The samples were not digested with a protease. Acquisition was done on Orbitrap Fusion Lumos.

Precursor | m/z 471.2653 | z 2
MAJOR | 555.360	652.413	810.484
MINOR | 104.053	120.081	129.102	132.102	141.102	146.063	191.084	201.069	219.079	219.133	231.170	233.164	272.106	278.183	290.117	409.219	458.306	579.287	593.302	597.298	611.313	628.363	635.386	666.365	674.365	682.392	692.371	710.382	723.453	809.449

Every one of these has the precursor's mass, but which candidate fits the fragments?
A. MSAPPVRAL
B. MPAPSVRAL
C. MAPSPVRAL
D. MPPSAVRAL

Candidate A.

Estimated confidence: 99%
Assigned peaks:
ion	m/z
M immonium	104.05
y1	132.10
a2	191.08
b2-H2O	201.07
b2	219.08
b3-H2O	272.11
y5++	278.18
b3	290.12
y4	458.31
y5	555.36
y6-NH3	635.39
y6	652.41
y7	723.45
y8	810.48